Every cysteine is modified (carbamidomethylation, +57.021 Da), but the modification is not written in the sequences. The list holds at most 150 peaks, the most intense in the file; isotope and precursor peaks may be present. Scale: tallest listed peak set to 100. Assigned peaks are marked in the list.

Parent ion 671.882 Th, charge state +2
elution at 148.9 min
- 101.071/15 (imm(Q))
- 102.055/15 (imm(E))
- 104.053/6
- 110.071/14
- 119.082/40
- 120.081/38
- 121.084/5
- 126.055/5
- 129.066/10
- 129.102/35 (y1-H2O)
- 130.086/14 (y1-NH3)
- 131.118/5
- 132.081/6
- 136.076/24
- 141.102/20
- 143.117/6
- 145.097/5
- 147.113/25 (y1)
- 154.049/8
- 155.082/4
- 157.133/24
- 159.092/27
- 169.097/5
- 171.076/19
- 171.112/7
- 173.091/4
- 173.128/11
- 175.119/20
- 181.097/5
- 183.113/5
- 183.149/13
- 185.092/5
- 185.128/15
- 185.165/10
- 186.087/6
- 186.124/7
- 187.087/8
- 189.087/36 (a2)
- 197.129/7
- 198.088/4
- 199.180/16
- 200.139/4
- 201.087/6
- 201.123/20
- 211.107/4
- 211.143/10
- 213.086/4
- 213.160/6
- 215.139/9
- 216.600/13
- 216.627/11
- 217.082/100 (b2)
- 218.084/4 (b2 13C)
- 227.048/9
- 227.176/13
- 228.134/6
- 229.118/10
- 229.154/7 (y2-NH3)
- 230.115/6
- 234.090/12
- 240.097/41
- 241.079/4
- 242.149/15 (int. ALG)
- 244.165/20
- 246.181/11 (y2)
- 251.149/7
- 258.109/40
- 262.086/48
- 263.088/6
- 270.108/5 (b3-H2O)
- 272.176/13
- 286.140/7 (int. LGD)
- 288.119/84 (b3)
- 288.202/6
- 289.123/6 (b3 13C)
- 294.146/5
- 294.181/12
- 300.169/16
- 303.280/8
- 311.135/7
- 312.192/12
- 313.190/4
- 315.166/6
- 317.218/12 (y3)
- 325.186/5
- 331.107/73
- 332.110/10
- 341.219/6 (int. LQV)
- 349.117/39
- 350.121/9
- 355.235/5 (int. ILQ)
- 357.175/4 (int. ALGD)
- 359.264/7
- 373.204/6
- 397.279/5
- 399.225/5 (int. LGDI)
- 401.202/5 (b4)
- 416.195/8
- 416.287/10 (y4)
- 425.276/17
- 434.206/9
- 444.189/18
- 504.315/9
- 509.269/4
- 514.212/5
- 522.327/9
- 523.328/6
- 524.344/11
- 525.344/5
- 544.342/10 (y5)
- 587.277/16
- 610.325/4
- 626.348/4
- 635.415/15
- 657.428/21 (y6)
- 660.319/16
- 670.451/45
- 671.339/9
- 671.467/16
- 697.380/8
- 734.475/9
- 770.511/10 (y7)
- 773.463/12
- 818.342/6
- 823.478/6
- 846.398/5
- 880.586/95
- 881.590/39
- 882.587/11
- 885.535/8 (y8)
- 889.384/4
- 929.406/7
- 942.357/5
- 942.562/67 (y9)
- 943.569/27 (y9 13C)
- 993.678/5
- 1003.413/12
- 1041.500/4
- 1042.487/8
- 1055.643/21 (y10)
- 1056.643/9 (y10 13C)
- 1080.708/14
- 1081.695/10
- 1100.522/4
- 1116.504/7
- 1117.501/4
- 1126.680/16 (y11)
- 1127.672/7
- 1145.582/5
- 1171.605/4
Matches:
1) SEALGDILQVAVK | 0.99
Modified residues: none; Theoretical neutral mass: 1341.7504 Da; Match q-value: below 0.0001; Source protein: Carnosine synthase 1 (CARNS1, A5YM72); Species: Homo sapiens

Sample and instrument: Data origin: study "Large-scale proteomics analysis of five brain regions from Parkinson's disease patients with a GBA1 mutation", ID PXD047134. Species: Homo sapiens. Conditions of this sample: material: brain tissue; clinical group: idiopathic Parkinson's disease. The digesting enzyme was trypsin. MS2 spectra: HCD, acquired on Q Exactive HF.